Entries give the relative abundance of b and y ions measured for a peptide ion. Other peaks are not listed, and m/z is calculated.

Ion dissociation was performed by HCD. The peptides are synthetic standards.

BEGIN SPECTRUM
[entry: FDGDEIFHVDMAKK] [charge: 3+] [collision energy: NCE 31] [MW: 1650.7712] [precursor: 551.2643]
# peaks
147.113=250 y1
263.103=330 b2
275.208=90 y2
320.124=30 b3
414.723=110 y7++
477.285=120 y4
488.258=120 y8++
544.800=100 y9++
592.312=110 y5
609.321=210 y10++
666.834=50 y11++
691.381=160 y6
695.345=999 y12++
752.859=829 y13++
828.440=200 y7
975.508=220 y8
END SPECTRUM

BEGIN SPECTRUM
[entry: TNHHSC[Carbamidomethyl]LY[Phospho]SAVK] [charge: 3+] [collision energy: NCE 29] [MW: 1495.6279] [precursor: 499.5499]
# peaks
147.113=879 y1
216.098=190 b2
245.611=50 b4++
246.181=180 y2
289.128=130 b5++
317.218=30 y3
353.157=190 b3
369.143=240 b6++
380.686=50 y6++
404.250=260 y4
425.685=130 b7++
460.701=180 y7++
490.216=250 b4
504.217=170 y8++
547.200=460 b8++
572.746=400 y9++
577.248=120 b5
590.716=490 b9++
626.234=170 b10++
641.276=999 y10++
647.280=959 y5
698.297=380 y11++
737.278=120 b6
760.364=659 y6
850.362=140 b7
920.395=160 y7
1007.427=290 y8
1144.486=60 y9
1251.461=50 b10
END SPECTRUM

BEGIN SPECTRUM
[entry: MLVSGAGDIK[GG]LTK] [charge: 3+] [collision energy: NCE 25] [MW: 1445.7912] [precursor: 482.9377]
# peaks
147.113=150 y1
245.132=639 b2
248.160=220 y2
302.195=20 y4++
344.200=90 b3
358.737=80 y5++
361.245=180 y3
416.250=40 y6++
431.232=30 b4
444.761=80 y7++
480.280=110 y8++
488.254=30 b5
508.790=310 y9++
552.306=929 y10++
559.291=40 b6
601.841=999 y11++
603.382=430 y4
616.312=20 b7
658.383=290 y12++
716.466=150 y5
731.339=110 b8
831.493=90 y6
844.423=20 b9
888.515=330 y7
959.552=70 y8
1016.573=210 y9
1103.605=250 y10
END SPECTRUM

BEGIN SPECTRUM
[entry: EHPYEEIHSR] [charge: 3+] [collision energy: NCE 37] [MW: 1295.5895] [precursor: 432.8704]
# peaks
175.119=387 y1
200.109=316 y3++
256.651=71 y4++
262.151=500 y2
267.109=795 b2
321.172=51 y5++
399.210=754 y3
467.225=61 y7++
512.294=489 y4
515.751=61 y8++
527.225=31 b4
641.337=581 y5
656.267=41 b5
770.379=979 y6
785.310=10 b6
898.394=41 b7
933.442=999 y7
END SPECTRUM

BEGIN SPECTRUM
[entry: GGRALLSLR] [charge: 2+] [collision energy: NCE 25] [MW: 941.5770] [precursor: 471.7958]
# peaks
115.050=60 b2
175.119=999 y1
271.151=290 b3
288.203=80 y2
342.188=50 b4
375.235=260 y3
414.774=60 y7++
455.272=150 b5
488.319=410 y4
568.357=240 b6
601.403=240 y5
655.389=380 b7
672.440=629 y6
768.473=929 b8
END SPECTRUM

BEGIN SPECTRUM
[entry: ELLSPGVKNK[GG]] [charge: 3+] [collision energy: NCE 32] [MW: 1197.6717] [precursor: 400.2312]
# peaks
243.134=120 b2
261.156=160 y1
301.685=20 y4++
375.199=170 y2
378.722=999 y6++
422.238=100 y7++
503.294=220 y3
602.362=539 y4
659.383=500 y5
756.436=250 y6
843.468=40 y7
END SPECTRUM

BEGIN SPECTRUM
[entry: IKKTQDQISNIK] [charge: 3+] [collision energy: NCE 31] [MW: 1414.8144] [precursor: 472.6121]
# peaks
147.113=400 y1
242.186=90 b2
260.197=80 y2
357.711=100 b6++
421.740=70 b7++
461.272=440 y4
478.282=30 b8++
574.356=270 y5
578.820=140 b10++
587.825=599 y10++
635.362=50 b11++
651.872=999 y11++
702.414=130 y6
714.414=50 b6
842.473=40 b7
945.500=30 y8
1046.548=90 y9
1156.632=40 b10
1174.643=30 y10
END SPECTRUM

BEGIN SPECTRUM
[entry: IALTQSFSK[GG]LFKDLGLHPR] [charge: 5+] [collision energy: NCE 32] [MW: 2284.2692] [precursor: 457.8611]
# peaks
175.119=180 y1
185.128=589 b2
205.119=190 y3++
261.661=80 y4++
272.172=849 y2
290.172=150 y5++
298.213=190 b3
346.714=340 y6++
399.260=160 b4
404.227=90 y7++
409.231=549 y3
468.275=270 y8++
479.949=90 y11+++
508.960=390 y12+++
522.315=200 y4
527.319=80 b5
541.809=220 y9++
557.982=90 y13+++
579.336=999 y5
586.993=110 y14+++
598.351=280 y10++
614.351=90 b6
692.420=460 y6
719.420=210 y11++
762.936=699 y12++
807.447=679 y7
836.470=200 y13++
879.986=500 y14++
935.542=200 y8
1082.611=220 y9
1195.695=100 y10
END SPECTRUM

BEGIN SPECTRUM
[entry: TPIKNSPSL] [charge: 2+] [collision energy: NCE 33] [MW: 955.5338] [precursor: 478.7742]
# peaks
132.102=250 y1
199.108=220 b2
219.134=90 y2
312.192=80 b3
316.187=280 y3
321.184=30 b6++
369.711=110 b7++
403.219=70 y4
413.227=80 b8++
428.250=999 y8++
440.287=40 b4
517.262=20 y5
554.330=30 b5
641.362=180 b6
645.357=320 y6
758.441=250 y7
825.446=70 b8
855.493=80 y8
END SPECTRUM

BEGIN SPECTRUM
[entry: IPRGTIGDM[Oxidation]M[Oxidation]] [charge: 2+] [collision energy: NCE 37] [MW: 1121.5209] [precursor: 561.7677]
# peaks
166.053=549 y1
211.144=20 b2
313.089=220 y2
367.245=70 b3
405.727=80 b8++
428.116=30 y3
485.137=30 y4
505.226=20 y9++
525.314=190 b5
598.221=10 y5
638.398=170 b6
695.420=160 b7
810.447=999 b8
957.482=70 b9
1009.444=50 y9
END SPECTRUM

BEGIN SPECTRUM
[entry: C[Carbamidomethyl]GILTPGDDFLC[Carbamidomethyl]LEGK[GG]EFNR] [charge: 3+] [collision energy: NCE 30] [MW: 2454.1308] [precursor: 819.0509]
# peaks
175.119=50 y1
218.059=290 b2
289.162=30 y2
331.143=549 b3
436.230=60 y3
444.228=80 b4
545.275=70 b5
565.273=80 y4
633.798=30 y9++
690.340=20 y10++
807.411=40 y5
821.388=20 y12++
864.432=260 y6
907.412=30 y14++
929.403=20 b9
955.939=999 y15++
993.475=200 y7
1006.463=290 y16++
1063.005=80 y17++
1076.472=30 b10
1106.559=150 y8
1189.556=20 b11
1266.590=200 y9
1379.674=70 y10
1526.742=30 y11
END SPECTRUM

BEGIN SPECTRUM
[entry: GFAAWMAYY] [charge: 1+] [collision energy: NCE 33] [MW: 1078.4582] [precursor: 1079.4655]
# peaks
182.081=50 y1
205.097=230 b2
276.134=999 b3
345.145=210 y2
347.171=639 b4
533.251=340 b5
664.291=240 b6
735.328=180 b7
898.392=60 b8
END SPECTRUM

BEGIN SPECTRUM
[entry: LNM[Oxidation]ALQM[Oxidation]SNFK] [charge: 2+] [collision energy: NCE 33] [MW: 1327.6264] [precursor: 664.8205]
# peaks
147.113=360 y1
228.134=999 b2
294.181=380 y2
375.170=689 b3
385.679=30 y6++
408.224=260 y3
442.221=90 y7++
446.207=420 b4
477.739=40 y8++
495.256=599 y4
551.257=200 y9++
608.278=70 y10++
642.292=659 y5
687.349=30 b6
770.350=899 y6
883.434=919 y7
954.471=899 y8
1035.460=10 b9
1101.507=230 y9
1215.550=60 y10
END SPECTRUM

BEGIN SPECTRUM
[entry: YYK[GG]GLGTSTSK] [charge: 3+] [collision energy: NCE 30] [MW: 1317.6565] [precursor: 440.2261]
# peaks
147.113=130 y1
211.616=20 y4++
234.145=220 y2
262.140=30 y5++
327.134=150 b2
335.193=220 y3
347.193=20 y7++
422.225=470 y4
496.772=150 y9++
523.272=210 y5
569.272=110 b3
578.304=60 y10++
580.294=999 y6
626.293=70 b4
693.378=90 y7
739.377=50 b5
750.399=380 y8
END SPECTRUM